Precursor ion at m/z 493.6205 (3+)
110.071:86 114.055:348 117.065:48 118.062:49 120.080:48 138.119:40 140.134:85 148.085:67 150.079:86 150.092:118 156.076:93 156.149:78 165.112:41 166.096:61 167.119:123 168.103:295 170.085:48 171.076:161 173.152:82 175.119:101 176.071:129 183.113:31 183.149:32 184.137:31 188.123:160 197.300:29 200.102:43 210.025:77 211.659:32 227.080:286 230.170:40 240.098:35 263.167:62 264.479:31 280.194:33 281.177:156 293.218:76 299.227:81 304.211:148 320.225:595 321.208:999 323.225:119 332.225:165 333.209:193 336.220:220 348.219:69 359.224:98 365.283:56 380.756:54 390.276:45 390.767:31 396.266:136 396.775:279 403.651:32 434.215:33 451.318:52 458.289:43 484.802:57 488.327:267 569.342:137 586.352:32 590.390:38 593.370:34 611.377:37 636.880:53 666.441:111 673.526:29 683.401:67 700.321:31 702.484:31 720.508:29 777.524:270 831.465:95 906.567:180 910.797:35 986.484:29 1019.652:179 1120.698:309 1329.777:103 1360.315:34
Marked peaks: 175.12 is y1 +R, 304.21 is y2^2 +K[+304.2071], 777.52 is y4 +AV, 906.57 is y5 +E, 1019.65 is y6 +I, 1120.70 is y7 +T, 611.38 is y8^2 +T, 683.40 is y10^2 +GS, 114.06 is b1 +[+42.0106]-A, 171.08 is b2 +G, 590.39 is y2-NH3, 380.76 is y4-NH3^2, 240.10 is b3-H2O
Proposed peptides:
- [+42.0106]-AGSTTIEAVK[+304.2071]R: 99%
Mods: acetylation on the N-terminus and a TMTpro tag on K10
Formula: C57[13C]7H112N16[15N]2O21
Mass error: -1.9 ppm
Intensity explained: 21%
Backbone bonds with an ion: 9 of 10
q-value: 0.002
Observed mass: 1477.840 Da

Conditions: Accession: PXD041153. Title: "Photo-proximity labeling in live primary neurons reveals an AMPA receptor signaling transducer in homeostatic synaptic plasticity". The sample was obtained from Rattus norvegicus. Conditions of this sample: material: primary neurons. The protein sample was treated with trypsin for digestion. What were the spectra measured on? Orbitrap Exploris 480. Fragment peaks have been charge-reduced to 1+ wherever their charge could be determined.